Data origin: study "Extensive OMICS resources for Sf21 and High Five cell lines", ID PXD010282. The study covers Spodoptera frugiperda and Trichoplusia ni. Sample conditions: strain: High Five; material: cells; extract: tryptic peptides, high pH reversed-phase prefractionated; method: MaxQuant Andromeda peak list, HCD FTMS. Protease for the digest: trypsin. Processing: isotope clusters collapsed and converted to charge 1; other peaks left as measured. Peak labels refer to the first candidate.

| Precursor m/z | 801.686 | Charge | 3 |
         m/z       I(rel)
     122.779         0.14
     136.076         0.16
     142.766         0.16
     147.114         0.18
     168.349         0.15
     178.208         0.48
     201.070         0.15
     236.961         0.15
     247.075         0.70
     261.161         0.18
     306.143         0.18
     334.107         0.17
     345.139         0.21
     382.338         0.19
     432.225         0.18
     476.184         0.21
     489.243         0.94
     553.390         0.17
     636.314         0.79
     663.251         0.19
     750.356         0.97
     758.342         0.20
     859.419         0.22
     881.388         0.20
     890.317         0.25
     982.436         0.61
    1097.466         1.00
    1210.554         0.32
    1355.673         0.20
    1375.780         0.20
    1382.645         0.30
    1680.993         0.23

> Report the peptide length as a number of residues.
Its length is 23 residues.

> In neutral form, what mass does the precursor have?
The calculation (m/z − 1.00728) × 3 returns 2402.036 Da.

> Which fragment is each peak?
147.114 (y1), 432.225 (y4), 489.243 (y5), 636.314 (y6), 750.356 (y7), 881.388 (y8), 982.436 (y9), 1097.466 (y10), 1210.554 (y11), 1382.645 (y13), 247.075 (b2), 334.107 (b3), 476.184 (b5), 890.317 (b9-H2O), 345.139 (int DSAA)

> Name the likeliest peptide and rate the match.
MDSAATEDSITALDTMNFGGNNK - secure

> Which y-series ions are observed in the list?
y1, y4, y5, y6, y7, y8, y9, y10, y11 and y13.

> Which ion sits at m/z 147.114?
For m/z 147.114, the assignment is y1: the last residue (K), charge 1+.